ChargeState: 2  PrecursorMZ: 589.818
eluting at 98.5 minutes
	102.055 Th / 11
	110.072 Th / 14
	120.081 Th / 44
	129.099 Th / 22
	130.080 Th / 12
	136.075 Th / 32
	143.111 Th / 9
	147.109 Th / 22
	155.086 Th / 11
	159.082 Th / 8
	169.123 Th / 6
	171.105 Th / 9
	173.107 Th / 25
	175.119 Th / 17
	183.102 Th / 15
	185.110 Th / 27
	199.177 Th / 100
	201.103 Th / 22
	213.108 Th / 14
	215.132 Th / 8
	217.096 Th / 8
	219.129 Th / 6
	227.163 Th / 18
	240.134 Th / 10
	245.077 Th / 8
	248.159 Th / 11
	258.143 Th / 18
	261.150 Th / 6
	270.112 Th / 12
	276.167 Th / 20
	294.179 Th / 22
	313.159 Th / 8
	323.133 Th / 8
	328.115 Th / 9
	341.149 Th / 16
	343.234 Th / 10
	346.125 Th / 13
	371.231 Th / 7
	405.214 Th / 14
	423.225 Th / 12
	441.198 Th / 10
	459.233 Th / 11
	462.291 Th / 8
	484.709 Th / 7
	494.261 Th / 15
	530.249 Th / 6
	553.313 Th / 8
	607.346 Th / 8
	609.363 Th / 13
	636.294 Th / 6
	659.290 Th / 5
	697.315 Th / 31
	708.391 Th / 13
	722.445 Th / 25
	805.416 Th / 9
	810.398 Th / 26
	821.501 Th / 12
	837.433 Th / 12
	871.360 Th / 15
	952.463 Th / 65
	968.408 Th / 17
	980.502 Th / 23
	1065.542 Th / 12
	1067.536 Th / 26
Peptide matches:
  LIDETLAEFK	0.99
Elemental formula: C54H87N11O18 | Calculated mass: 1177.6231 Da | Matched intensity: 33% | Stretches of unproven order: F9-K10
Explained peaks:
	102.055 Th / 11 (E immonium)
	110.072 Th / 14 (?)
	120.081 Th / 44 (F immonium)
	129.099 Th / 22 (?)
	130.080 Th / 12 (?)
	136.075 Th / 32 (?)
	143.111 Th / 9 (?)
	147.109 Th / 22 (?)
	155.086 Th / 11 (?)
	159.082 Th / 8 (?)
	169.123 Th / 6 (?)
	171.105 Th / 9 (?)
	173.107 Th / 25 (?)
	175.119 Th / 17 (?)
	183.102 Th / 15 (?)
	185.110 Th / 27 (?)
	199.177 Th / 100 (a2)
	201.103 Th / 22 (?)
	213.108 Th / 14 (?)
	215.132 Th / 8 (?)
	217.096 Th / 8 (?)
	219.129 Th / 6 (?)
	227.163 Th / 18 (?)
	240.134 Th / 10 (?)
	245.077 Th / 8 (?)
	248.159 Th / 11 (?)
	258.143 Th / 18 (?)
	261.150 Th / 6 (?)
	270.112 Th / 12 (?)
	276.167 Th / 20 (?)
	294.179 Th / 22 (y2)
	313.159 Th / 8 (?)
	323.133 Th / 8 (?)
	328.115 Th / 9 (DET-H2O internal)
	341.149 Th / 16 (?)
	343.234 Th / 10 (?)
	346.125 Th / 13 (DET internal)
	371.231 Th / 7 (?)
	405.214 Th / 14 (y3-H2O)
	423.225 Th / 12 (y3)
	441.198 Th / 10 (?)
	459.233 Th / 11 (?)
	462.291 Th / 8 (?)
	484.709 Th / 7 (?)
	494.261 Th / 15 (y4)
	530.249 Th / 6 (?)
	553.313 Th / 8 (?)
	607.346 Th / 8 (y5)
	609.363 Th / 13 (?)
	636.294 Th / 6 (?)
	659.290 Th / 5 (?)
	697.315 Th / 31 (?)
	708.391 Th / 13 (y6)
	722.445 Th / 25 (?)
	805.416 Th / 9 (?)
	810.398 Th / 26 (?)
	821.501 Th / 12 (?)
	837.433 Th / 12 (y7)
	871.360 Th / 15 (?)
	952.463 Th / 65 (y8)
	968.408 Th / 17 (?)
	980.502 Th / 23 (?)
	1065.542 Th / 12 (y9)
	1067.536 Th / 26 (?)
Another precursor seems to contribute: ISGLIYEETR, charge 2, m/z 590.81; its peaks: y1 175.119, b3 258.143, y2 276.167, b4 371.231, y5 697.315, y6 810.398, y8 980.502, y9 1067.536

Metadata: organism=Gallus gallus. Sample conditions: strain: specific-pathogen-free White Leghorn; material: spleen; time: 4 days post-infection. Digestion: trypsin. The spectra were recorded on Q Exactive.